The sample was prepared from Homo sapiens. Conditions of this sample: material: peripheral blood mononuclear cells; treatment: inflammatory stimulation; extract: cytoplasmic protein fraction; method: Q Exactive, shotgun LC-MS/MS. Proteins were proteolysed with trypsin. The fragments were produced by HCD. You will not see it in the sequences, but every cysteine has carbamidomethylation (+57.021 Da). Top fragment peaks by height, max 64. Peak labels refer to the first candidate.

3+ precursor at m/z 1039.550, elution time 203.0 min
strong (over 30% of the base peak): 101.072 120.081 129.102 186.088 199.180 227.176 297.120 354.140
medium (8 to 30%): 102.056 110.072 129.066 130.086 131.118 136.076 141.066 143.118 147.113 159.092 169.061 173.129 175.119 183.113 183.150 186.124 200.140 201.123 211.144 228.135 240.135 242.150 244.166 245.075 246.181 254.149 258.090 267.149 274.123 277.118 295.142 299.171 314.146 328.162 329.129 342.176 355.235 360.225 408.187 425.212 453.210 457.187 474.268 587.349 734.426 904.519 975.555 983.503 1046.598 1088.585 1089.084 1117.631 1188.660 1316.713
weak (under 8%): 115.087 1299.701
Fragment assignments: 147.113 (y1 +K), 246.181 (y2 +V), 360.225 (y3 +N), 474.268 (y4 +N), 587.349 (y5 +L), 734.426 (y6 +F), 904.519 (y8 +GI), 975.555 (y9 +A), 1046.598 (y10 +A), 1117.631 (y11 +A), 1188.660 (y12 +A), 1316.713 (y13 +Q), 1088.585 (y21++), 227.176 (b2 +II), 355.235 (b3 +Q), 129.102 (y1-H2O), 130.086 (y1-NH3), 1299.701 (y13-NH3), 199.180 (a2), 242.150 (int AGI), 299.171 (int IQG), 314.146 (int QGQ), 328.162 (int NNV), 342.176 (int LNN), 101.072 (imm Q), 102.056 (imm E), 120.081 (imm F), 1089.084 (y21++ isotope)
Rank 1: IIQGQGVDEPLSETGFKQAAAAGIFLNNVK via the M+1 peak
Probability: 70%
Could also be: IIQGQ(+0.98)GVDEPLSETGFKQAAAAGIFLNNVK (confidence 10%)
A deamidated peptide is hard to tell from a heavier isotope of the unmodified one.
Protein: Fructose-2,6-bisphosphatase TIGAR (TIGAR, Q9NQ88); Position in protein: 21-50; Protein's organism: Homo sapiens; Observed mass: 3115.628 Da (M+1 peak)